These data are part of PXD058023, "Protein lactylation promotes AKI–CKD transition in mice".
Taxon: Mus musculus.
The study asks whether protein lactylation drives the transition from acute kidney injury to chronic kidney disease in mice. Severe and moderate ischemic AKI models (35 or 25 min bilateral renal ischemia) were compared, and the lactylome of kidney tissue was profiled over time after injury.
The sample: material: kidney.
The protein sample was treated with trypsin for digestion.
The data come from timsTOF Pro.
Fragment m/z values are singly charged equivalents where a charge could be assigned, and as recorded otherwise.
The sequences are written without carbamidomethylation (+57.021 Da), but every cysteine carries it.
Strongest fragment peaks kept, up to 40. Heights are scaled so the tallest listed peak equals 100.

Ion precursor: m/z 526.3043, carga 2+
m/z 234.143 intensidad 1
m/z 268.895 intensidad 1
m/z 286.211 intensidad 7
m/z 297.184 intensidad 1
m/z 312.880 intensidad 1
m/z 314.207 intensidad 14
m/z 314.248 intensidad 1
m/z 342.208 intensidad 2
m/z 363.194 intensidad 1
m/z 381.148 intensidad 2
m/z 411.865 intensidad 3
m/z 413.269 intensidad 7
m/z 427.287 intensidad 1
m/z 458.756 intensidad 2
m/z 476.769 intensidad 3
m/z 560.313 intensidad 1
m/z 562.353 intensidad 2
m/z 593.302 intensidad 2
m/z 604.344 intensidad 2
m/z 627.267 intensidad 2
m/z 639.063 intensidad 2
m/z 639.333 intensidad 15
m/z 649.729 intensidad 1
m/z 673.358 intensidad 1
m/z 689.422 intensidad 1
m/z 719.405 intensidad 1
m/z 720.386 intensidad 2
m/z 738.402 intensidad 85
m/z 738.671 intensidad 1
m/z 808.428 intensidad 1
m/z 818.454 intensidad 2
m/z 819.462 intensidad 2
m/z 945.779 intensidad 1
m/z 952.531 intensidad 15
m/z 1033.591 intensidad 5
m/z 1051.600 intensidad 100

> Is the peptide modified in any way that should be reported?
Yes. On the peptide: hydroxyisobutyrylation on K2.

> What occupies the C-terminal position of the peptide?
K (lysine).

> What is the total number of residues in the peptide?
Its length is 8 residues.

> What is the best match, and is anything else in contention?
VK[hydroxyisobutyryl]VLYESK (probable)

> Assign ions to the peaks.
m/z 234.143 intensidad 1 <y2>
m/z 268.895 intensidad 1 <?>
m/z 286.211 intensidad 7 <a2>
m/z 297.184 intensidad 1 <b2-NH3>
m/z 312.880 intensidad 1 <?>
m/z 314.207 intensidad 14 <b2>
m/z 314.248 intensidad 1 <?>
m/z 342.208 intensidad 2 <?>
m/z 363.194 intensidad 1 <?>
m/z 381.148 intensidad 2 <?>
m/z 411.865 intensidad 3 <?>
m/z 413.269 intensidad 7 <?>
m/z 427.287 intensidad 1 <int K[hydroxyisobutyryl]VL>
m/z 458.756 intensidad 2 <?>
m/z 476.769 intensidad 3 <y7^2>
m/z 560.313 intensidad 1 <?>
m/z 562.353 intensidad 2 <?>
m/z 593.302 intensidad 2 <?>
m/z 604.344 intensidad 2 <?>
m/z 627.267 intensidad 2 <?>
m/z 639.063 intensidad 2 <?>
m/z 639.333 intensidad 15 <y5>
m/z 649.729 intensidad 1 <?>
m/z 673.358 intensidad 1 <?>
m/z 689.422 intensidad 1 <b5>
m/z 719.405 intensidad 1 <?>
m/z 720.386 intensidad 2 <y6-H2O>
m/z 738.402 intensidad 85 <y6>
m/z 738.671 intensidad 1 <?>
m/z 808.428 intensidad 1 <?>
m/z 818.454 intensidad 2 <?>
m/z 819.462 intensidad 2 <?>
m/z 945.779 intensidad 1 <?>
m/z 952.531 intensidad 15 <y7>
m/z 1033.591 intensidad 5 <?>
m/z 1051.600 intensidad 100 <prec>

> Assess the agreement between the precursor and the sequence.
The theoretical value, m/z 526.3053, yields a relative error of -2.0 ppm.

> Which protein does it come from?
Ubiquinone biosynthesis monooxygenase COQ6, mitochondrial (Coq6, Q8R1S0), residues 171 to 178.

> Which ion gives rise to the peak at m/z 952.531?
m/z 952.531 corresponds to y7, i.e. the last 7 residues (KVLYESK), charge 1+.

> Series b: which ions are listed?
b2 and b5.